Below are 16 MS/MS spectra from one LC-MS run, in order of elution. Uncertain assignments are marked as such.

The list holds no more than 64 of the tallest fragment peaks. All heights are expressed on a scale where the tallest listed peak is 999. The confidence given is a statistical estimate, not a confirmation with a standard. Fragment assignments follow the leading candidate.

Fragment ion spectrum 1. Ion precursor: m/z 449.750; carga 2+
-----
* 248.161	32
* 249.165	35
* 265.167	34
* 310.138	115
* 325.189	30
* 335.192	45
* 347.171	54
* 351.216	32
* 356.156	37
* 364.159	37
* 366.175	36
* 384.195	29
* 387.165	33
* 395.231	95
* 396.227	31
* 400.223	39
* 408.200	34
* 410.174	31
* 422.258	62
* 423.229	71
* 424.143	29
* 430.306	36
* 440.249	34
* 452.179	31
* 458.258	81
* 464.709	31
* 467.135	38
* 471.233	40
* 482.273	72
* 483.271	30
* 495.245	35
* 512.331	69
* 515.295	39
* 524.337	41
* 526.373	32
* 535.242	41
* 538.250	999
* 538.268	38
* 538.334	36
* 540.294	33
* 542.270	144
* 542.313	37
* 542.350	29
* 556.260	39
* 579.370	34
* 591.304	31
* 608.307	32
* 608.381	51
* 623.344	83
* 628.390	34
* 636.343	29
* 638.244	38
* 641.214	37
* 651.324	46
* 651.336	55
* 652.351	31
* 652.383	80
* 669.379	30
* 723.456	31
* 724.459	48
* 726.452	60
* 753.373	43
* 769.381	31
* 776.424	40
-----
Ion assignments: y2 +TK at 248.16, b4 at 423.23, b5 +D at 538.25, b6 +L at 651.34, y4-H2O at 458.26, a4 at 395.23, a6 at 623.34, int(PPD) at 310.14
Leading candidate: EVPPDLTK (60%)

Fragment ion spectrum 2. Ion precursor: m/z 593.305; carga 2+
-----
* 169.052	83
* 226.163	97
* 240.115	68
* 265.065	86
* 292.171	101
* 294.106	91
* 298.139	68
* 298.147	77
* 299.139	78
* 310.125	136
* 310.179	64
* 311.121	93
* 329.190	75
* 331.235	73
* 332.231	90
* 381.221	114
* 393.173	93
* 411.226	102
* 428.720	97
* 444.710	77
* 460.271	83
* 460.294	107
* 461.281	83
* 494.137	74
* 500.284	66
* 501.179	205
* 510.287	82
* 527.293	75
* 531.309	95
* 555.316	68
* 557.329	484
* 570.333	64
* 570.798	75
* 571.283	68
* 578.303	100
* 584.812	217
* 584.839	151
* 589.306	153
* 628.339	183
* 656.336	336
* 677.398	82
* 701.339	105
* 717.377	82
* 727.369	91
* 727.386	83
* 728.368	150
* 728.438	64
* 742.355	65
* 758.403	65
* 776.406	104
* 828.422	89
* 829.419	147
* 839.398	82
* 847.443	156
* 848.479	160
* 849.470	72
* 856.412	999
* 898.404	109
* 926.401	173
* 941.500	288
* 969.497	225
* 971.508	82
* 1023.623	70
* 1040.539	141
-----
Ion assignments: y4 at 460.27, y5 +P at 557.33, y7 +YK at 848.48, b3 +C(+71.04)YY at 501.18, b7 at 926.40, a2 at 310.13, a7 at 898.40
Leading candidate: C(+71.04)YYKPAEIK (99%)
Monoisotopic mass: 1184.5900 Da; Intensity explained: 16%; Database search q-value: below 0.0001
Probable second peptide in the scan: RQELEAELAK, 2+, precursor 593.83. Ions: b4 at 527.29, y5 at 531.31, b5 at 656.34, b6 at 727.37, b7 at 856.41, b8 at 969.50

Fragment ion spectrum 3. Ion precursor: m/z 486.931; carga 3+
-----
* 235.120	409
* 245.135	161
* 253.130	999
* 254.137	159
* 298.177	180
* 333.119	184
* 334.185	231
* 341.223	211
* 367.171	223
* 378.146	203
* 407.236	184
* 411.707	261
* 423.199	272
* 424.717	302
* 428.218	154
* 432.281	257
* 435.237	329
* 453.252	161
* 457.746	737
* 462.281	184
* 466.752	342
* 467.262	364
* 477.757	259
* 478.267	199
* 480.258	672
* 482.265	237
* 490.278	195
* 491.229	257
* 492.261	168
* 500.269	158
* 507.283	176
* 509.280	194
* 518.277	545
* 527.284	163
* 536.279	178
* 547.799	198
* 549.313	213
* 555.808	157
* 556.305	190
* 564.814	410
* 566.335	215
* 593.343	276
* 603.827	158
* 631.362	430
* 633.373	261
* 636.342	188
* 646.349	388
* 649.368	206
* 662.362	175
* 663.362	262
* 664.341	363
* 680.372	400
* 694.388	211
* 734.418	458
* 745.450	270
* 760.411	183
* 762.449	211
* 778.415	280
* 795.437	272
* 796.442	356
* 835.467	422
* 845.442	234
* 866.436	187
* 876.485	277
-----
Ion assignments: no ion series assigned
Leading candidate: no peptide assigned

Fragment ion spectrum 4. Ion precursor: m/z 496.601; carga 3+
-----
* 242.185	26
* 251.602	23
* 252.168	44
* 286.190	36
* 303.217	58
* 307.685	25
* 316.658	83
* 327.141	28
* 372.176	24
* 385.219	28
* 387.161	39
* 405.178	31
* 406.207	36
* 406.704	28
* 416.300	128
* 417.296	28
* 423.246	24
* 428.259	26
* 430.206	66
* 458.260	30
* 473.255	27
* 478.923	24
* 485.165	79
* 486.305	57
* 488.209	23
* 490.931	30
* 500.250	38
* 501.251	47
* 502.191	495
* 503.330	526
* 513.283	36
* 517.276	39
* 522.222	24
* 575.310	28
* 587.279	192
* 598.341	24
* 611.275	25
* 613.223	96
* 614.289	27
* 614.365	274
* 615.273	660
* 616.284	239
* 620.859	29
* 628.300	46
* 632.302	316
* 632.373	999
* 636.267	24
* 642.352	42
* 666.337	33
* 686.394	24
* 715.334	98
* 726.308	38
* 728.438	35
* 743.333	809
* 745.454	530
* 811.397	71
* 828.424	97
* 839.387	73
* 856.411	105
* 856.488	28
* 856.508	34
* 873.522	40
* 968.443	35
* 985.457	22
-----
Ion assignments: y2 +KR at 303.22, y3 +L at 416.30, y4 +S at 503.33, y4(2+) at 252.17, y5 +E at 632.37, y6 +I at 745.45, y7 +Q at 873.52, y11(3+) at 458.26, b3 +DDR at 387.16, b4 +D at 502.19, b4(2+) at 251.60, b5 +L at 615.27, b6 +Q at 743.33, b6(2+) at 372.18, b7 +I at 856.41, b8 +E at 985.46, y2-NH3 at 286.19, y4-NH3 at 486.31, y5-H2O at 614.37, y5-H2O(2+) at 307.69, y6-NH3 at 728.44, y7-NH3 at 856.49, y7-H2O(2+) at 428.26, y10-NH3(2+) at 620.86, b4-NH3 at 485.17, b6-NH3 at 726.31, b7-NH3 at 839.39, b8-NH3 at 968.44, a5 at 587.28, a6 at 715.33, a7 at 828.42, prec-NH3(3+) at 490.93, int(LK) at 242.19, int(RDL) at 385.22, int(DRDL) at 500.25
Leading candidate: DDRDLQIESLKR (99%)
Monoisotopic mass: 1486.7740 Da; Intensity explained: 79%; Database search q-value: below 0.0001

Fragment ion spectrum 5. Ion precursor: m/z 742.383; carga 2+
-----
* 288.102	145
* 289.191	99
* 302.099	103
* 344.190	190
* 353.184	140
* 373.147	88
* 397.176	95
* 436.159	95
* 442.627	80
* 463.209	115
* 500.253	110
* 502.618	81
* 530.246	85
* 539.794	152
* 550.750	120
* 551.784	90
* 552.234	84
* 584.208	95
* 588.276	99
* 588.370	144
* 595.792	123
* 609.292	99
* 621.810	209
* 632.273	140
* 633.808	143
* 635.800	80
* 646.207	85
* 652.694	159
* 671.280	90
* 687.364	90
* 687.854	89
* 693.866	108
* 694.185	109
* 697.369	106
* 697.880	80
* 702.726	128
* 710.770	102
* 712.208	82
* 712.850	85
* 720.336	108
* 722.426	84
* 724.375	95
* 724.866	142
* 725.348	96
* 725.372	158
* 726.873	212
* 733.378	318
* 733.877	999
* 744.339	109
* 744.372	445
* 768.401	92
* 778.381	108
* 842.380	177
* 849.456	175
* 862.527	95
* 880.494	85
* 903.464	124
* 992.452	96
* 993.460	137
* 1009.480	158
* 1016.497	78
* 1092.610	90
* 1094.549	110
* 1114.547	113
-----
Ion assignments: y5 at 588.37, y9 at 1114.55, y10(2+) +Q at 621.81, b8 at 1009.48, y3-H2O at 344.19, b3-NH3 at 353.18, b8-NH3 at 992.45, prec-H2O(2+) at 733.38, prec-NH3(2+) at 733.88
Leading candidate: QLQEHEMLLNTK (90%)
Monoisotopic mass: 1482.7501 Da; Intensity explained: 27%; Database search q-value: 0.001

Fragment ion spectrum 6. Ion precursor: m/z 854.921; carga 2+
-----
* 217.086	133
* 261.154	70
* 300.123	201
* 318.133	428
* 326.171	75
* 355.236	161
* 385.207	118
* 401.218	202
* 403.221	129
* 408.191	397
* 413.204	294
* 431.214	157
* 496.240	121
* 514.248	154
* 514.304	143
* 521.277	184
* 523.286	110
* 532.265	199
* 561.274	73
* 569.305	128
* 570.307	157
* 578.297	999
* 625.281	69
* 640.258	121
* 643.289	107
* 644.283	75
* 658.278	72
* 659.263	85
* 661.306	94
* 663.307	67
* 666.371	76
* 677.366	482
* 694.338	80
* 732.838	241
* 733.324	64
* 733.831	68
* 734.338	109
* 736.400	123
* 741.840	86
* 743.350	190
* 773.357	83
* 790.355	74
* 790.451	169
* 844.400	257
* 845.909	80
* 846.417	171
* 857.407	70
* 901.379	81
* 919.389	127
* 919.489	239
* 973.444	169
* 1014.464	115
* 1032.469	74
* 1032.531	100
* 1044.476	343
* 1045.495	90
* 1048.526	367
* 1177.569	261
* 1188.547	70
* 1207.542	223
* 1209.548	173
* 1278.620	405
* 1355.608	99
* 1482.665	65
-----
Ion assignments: y2 +NK at 261.15, y3 +M(+15.99) at 408.19, y4 +L at 521.28, y5 +G at 578.30, y6 +V at 677.37, y7 +L at 790.45, y8 +E at 919.49, y9 +E at 1048.53, y10 +E at 1177.57, y11 +T at 1278.62, b2 +SE at 217.09, b3 +T at 318.13, b4 +I at 431.21, b5 +T at 532.27, b6 +E at 661.31, b7 +E at 790.36, b8 +E at 919.39, b9 +L at 1032.47, b11 +VG at 1188.55, y5-NH3 at 561.27, b3-H2O at 300.12, b4-H2O at 413.20, b5-H2O at 514.25, b6-H2O at 643.29, b8-H2O at 901.38, b9-H2O at 1014.46, a4 at 403.22, prec-H2O(2+) at 845.91, prec-NH3(2+) at 846.42
Leading candidate: SETITEEELVGLM(+15.99)NK (99%)
Monoisotopic mass: 1707.8237 Da; Intensity explained: 59%; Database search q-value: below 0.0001

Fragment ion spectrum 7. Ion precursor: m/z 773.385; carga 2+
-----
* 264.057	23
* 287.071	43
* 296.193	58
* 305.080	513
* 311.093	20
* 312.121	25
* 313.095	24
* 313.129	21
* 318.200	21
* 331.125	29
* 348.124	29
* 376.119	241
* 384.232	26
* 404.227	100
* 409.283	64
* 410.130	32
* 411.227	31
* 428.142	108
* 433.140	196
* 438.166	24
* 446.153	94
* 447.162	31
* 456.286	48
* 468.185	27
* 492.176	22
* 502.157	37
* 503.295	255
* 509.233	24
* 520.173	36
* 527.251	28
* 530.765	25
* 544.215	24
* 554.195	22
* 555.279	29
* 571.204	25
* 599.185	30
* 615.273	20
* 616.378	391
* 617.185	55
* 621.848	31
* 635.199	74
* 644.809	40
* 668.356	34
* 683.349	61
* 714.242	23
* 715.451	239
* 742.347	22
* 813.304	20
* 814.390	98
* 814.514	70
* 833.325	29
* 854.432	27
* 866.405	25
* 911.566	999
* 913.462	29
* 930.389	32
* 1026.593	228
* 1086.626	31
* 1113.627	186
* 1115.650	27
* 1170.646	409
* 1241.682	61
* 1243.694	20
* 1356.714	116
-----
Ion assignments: no ion series assigned
Leading candidate: none found

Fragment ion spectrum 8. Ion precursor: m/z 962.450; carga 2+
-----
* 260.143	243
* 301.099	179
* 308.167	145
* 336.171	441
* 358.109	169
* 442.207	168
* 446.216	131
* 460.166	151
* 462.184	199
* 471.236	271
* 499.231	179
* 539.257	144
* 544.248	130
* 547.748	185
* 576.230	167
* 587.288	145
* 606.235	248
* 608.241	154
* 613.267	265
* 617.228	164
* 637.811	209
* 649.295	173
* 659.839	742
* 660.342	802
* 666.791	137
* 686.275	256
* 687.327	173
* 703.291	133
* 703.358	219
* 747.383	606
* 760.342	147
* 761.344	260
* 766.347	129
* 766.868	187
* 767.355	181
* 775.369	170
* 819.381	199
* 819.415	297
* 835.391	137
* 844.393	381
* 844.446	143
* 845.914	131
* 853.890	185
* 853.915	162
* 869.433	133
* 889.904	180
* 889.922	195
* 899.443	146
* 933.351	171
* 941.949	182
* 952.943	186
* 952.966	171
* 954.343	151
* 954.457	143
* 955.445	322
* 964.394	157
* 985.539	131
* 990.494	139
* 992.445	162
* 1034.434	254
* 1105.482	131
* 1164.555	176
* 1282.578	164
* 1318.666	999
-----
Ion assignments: y7 at 819.42, y12 at 1318.67, y12(2+) at 659.84, y13(2+) +S at 703.36, b3 +TWC(+71.04) at 462.18, b5 +GS at 606.24, b6 +P at 703.29, b9 +PYA at 1034.43, b10 +A at 1105.48, a2 at 260.14, y12(2+) isotope at 660.34
Leading candidate: TWC(+71.04)GSPPYAAPELFEGK (90%)
Monoisotopic mass: 1922.8873 Da; Intensity explained: 30%; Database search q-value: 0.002

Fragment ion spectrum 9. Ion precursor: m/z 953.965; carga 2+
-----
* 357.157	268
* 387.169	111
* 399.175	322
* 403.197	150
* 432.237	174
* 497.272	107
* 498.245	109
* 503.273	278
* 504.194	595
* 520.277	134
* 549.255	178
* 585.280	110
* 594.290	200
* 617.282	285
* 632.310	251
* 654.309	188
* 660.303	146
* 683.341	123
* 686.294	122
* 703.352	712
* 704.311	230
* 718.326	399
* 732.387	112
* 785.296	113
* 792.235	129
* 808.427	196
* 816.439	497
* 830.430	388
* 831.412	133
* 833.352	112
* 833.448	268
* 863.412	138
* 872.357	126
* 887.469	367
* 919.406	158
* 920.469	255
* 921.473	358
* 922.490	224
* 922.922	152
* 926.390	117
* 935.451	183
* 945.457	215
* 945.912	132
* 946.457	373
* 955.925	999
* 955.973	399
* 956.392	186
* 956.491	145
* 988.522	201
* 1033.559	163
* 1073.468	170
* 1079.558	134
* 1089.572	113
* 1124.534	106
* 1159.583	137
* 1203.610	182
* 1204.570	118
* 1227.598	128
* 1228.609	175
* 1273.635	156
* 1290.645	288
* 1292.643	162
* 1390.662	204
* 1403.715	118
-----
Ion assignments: no ion series assigned
Leading candidate: unidentified

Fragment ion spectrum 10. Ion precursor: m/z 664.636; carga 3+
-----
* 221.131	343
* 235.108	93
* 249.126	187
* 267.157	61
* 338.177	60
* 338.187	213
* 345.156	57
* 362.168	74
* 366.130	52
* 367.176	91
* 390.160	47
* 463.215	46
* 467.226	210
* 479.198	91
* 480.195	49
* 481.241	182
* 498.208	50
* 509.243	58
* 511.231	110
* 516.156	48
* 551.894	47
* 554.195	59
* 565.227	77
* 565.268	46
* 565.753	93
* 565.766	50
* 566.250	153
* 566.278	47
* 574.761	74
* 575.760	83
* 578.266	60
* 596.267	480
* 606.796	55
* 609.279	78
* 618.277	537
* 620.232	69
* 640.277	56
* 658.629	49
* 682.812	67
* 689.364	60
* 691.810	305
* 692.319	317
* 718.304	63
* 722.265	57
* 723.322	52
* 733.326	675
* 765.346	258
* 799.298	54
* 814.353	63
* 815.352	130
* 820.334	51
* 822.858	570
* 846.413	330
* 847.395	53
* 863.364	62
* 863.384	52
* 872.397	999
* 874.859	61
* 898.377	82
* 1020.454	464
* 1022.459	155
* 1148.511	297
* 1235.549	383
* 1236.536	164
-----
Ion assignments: y2 +YR at 338.19, y3 +E at 467.23, y4 +E at 596.27, y5 +H at 733.33, y6 +L at 846.41, y7 +C(+71.04) at 1020.45, y8 +Q at 1148.51, y8(2+) at 574.76, y9 +S at 1235.55, y9(2+) at 618.28, y10(2+) +F at 691.81, y11(2+) +F at 765.35, y12(2+) +D at 822.86, y13(2+) +V at 872.40, b2 +TF at 249.13, b4 +VD at 463.22, y8-H2O(2+) at 565.75, y8-NH3(2+) at 566.25, y9-H2O(2+) at 609.28, y10-H2O(2+) at 682.81, y12-NH3(2+) at 814.35, y13-H2O(2+) at 863.38, a2 at 221.13, prec-H2O(3+) at 658.63, int(FS) at 235.11, int(FVDF) at 509.24
Leading candidate: TFVDFFSQC(+71.04)LHEEYR (99%)
Monoisotopic mass: 1990.8883 Da; Intensity explained: 70%; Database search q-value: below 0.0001

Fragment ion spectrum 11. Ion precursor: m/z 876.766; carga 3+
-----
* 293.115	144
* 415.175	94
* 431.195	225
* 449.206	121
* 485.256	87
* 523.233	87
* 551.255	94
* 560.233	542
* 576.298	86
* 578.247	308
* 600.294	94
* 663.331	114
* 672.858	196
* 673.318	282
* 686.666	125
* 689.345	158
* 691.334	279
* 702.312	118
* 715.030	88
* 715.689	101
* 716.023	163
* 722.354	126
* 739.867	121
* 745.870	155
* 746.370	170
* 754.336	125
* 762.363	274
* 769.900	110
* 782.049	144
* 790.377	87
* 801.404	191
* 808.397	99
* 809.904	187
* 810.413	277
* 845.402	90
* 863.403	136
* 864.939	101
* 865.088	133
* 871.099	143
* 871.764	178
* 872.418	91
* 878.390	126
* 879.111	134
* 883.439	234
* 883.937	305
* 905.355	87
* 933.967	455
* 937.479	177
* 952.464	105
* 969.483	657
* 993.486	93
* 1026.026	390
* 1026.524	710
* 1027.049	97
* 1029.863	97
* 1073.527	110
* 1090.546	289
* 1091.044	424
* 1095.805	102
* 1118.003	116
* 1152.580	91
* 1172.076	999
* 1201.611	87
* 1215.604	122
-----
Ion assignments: y12 at 1215.60, y14(2+) +M(+15.99)K at 745.87, y15(2+) +Q at 809.90, y16(2+) +F at 883.44, y17(2+) +T at 933.97, y18(2+) +A at 969.48, y19(2+) +L at 1026.03, y20(2+) +E at 1090.55, y21(2+) +Y at 1172.08, b4 at 449.21, b5 +E at 578.25, b6 +L at 691.33, b7 +A at 762.36, b8 +T at 863.40, y15-NH3(2+) at 801.40, y18-CH4SO(2+) at 937.48, b4-H2O at 431.20, b5-H2O at 560.23, b6-H2O at 673.32, b8-H2O at 845.40, a6 at 663.33, prec-NH3(3+) at 871.10, int(YE) at 293.12, y14(2+) isotope at 746.37, y15(2+) isotope at 810.41, y16(2+) isotope at 883.94, y19(2+) isotope at 1026.52, y20(2+) isotope at 1091.04
Leading candidate: EGVYELATFQM(+15.99)KPGGPALWGDAFK (90%)
Monoisotopic mass: 2627.2730 Da; Intensity explained: 67%; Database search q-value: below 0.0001

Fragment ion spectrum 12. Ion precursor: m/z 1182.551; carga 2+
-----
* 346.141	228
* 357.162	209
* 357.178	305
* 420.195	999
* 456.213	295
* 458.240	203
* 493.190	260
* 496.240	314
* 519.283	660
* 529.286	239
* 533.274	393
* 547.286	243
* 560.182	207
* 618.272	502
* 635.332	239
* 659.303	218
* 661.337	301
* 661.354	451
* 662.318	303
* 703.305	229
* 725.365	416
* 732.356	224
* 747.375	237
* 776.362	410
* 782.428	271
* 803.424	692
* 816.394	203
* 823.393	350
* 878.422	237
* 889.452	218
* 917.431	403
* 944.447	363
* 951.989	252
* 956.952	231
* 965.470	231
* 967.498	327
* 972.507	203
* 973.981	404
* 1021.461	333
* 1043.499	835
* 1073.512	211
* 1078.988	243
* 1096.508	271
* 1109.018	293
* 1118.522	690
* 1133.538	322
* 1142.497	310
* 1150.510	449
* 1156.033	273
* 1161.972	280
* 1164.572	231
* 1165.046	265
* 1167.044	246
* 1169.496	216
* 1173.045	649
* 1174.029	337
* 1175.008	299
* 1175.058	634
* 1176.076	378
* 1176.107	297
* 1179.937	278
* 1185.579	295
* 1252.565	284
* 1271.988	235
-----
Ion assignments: y5 at 519.28, y8 +GNI at 803.42, y18(2+) at 1043.50, b5 at 618.27, b7 +LF at 878.42, b9 +M(+15.99)A at 1096.51, prec-NH3(2+) at 1174.03
Leading candidate: DYPLELFM(+15.99)AQC(+71.04)YGNISDLGK (90%)
Monoisotopic mass: 2363.0814 Da; Intensity explained: 16%; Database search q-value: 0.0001

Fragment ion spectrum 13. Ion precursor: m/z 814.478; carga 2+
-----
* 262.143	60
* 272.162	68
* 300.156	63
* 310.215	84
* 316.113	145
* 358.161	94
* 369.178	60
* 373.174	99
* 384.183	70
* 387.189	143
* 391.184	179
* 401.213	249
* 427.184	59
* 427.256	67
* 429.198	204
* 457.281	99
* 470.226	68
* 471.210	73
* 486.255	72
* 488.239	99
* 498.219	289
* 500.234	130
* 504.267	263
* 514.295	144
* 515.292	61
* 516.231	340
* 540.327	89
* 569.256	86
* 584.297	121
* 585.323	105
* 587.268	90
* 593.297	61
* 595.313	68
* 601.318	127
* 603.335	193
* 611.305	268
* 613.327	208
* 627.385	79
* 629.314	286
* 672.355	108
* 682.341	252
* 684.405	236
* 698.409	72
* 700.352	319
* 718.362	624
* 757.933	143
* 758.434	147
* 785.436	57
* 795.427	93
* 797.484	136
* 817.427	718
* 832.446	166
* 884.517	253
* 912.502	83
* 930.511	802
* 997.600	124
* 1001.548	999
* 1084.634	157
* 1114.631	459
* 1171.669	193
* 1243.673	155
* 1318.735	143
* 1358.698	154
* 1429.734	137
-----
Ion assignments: y3 +PER at 401.21, y4 +L at 514.30, y5 +L at 627.39, y6 +G at 684.41, y7 +L at 797.48, y8 +S at 884.52, y9 +L at 997.60, y10 +S at 1084.63, y11 +S at 1171.67, y12 +F at 1318.74, y14(2+) +PV at 757.93, b3 +LPV at 310.22, b4 +F at 457.28, b10 at 1001.55, b11 +L at 1114.63, y3-NH3 at 384.18, b6-H2O at 613.33, y14(2+) isotope at 758.43
Leading candidate: LPVFSSLSLGLLPER (99%)
Monoisotopic mass: 1626.9345 Da; Intensity explained: 33%; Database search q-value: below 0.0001
Probable second peptide in the scan: SLADELALVDVLEDK, 2+, precursor 815.43. Ions: b3 at 272.16, b4 at 387.19, y3 at 391.18, y4 at 504.27, b5 at 516.23, y5 at 603.34, b6 at 629.31, b7 at 700.35, y6 at 718.36, y7 at 817.43, b9 at 912.50, y8 at 930.51, y11 at 1243.67, y12 at 1358.70, y13 at 1429.73

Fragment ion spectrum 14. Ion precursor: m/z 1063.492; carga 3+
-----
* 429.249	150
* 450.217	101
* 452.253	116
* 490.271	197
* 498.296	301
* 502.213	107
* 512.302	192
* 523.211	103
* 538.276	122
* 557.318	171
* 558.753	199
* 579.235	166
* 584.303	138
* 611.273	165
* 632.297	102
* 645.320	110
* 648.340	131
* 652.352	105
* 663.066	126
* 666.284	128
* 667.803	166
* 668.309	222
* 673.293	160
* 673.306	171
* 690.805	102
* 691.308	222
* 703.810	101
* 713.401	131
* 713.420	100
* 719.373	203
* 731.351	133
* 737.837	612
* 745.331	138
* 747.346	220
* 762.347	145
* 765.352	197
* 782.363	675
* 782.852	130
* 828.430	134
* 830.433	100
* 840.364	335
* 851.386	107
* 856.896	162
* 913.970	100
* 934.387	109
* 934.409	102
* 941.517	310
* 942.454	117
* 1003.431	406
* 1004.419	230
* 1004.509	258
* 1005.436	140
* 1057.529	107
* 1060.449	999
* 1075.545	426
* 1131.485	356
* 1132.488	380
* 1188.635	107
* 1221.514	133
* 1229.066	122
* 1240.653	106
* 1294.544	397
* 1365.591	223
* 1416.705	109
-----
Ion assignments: y3 +QM(+15.99)R at 450.22, y6 +FDQ at 840.36, y7 +Y at 1003.43, y7(2+) at 502.21, y8 +G at 1060.45, y9 +A at 1131.49, y10 +Y at 1294.54, y11 +A at 1365.59, b6 at 691.31, b7 +A at 762.35, b9 +GD at 934.39, b11 +C(+71.04)L at 1221.51, b6-H2O at 673.29, b7-NH3 at 745.33, y9 isotope at 1132.49
Leading candidate: NQM(+15.99)STIAGDC(+71.04)LLSAAFIAYAGYFDQQM(+15.99)R (90%)
Monoisotopic mass: 3187.4413 Da; Intensity explained: 33%; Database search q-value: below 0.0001

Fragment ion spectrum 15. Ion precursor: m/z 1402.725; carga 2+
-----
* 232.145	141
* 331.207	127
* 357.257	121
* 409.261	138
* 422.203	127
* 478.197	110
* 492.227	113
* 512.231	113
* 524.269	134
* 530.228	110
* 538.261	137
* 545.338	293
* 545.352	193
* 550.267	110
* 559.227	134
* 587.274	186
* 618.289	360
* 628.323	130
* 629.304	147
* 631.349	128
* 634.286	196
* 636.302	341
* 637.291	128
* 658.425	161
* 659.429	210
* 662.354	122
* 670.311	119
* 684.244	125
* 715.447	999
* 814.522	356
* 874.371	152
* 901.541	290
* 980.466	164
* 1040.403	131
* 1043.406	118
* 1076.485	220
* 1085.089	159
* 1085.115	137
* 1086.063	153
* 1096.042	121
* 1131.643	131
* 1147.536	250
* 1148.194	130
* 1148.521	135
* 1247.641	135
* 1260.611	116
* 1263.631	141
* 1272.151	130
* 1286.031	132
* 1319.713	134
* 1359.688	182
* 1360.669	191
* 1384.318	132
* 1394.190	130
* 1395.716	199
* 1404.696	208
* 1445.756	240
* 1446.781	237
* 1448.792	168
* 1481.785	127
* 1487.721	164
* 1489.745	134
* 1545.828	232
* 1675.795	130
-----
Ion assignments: y2 +GR at 232.15, y3 +V at 331.21, y5 +TL at 545.34, y6 +L at 658.43, y7 +G at 715.45, y8 +V at 814.52, y9 +S at 901.54, y11 +TE at 1131.64, y13 +QW at 1445.76, y20(2+) at 1085.09, b6 at 636.30, b10 at 1076.49, b11 +A at 1147.54, b12 +L at 1260.61, b13 +V at 1359.69, b14 +Q at 1487.72, b6-H2O at 618.29, prec-NH3(2+) at 1394.19
Leading candidate: VYQASSPDEVALVQWTESVGLTLVGR (99%)
Monoisotopic mass: 2803.4392 Da; Intensity explained: 41%; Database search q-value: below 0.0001

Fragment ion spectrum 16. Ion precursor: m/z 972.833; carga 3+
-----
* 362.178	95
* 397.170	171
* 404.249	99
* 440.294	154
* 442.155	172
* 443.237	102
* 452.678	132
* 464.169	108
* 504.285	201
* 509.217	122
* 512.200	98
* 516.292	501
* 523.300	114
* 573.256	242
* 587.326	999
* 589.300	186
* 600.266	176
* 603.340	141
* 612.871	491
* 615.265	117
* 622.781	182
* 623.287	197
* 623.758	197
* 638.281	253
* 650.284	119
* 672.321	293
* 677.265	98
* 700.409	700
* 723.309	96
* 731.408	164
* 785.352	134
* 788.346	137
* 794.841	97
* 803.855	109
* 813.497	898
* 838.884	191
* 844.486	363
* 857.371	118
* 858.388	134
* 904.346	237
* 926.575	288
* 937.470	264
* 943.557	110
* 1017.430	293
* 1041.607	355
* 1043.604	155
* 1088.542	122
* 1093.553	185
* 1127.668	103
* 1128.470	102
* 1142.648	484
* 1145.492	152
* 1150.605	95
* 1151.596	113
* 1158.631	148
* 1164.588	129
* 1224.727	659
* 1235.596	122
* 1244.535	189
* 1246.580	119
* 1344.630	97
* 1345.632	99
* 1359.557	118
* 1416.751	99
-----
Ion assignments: y5 at 603.34, y6 +Q at 731.41, y7 +L at 844.49, y8 +V at 943.56, y10 +AI at 1127.67, y11 +P at 1224.73, y11(2+) at 612.87, b4 at 442.16, b6 +PV at 638.28, b7 +F at 785.35
Leading candidate: DDPNPVFNEAM(+15.99)IFSVPAIVLQDLSLR (90%)
Monoisotopic mass: 2915.4739 Da; Intensity explained: 19%; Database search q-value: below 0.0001

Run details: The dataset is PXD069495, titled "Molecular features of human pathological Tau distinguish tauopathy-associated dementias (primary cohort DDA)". The sample under study is from Homo sapiens. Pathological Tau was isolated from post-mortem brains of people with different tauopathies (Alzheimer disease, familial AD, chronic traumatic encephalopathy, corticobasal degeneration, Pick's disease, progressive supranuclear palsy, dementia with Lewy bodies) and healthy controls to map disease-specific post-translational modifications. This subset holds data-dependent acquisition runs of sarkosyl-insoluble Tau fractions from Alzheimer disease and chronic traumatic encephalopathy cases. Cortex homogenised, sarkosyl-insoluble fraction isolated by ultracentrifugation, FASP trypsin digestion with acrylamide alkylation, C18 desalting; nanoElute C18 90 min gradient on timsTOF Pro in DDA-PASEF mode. Protein digestion was performed with trypsin. Data acquired on timsTOF Pro.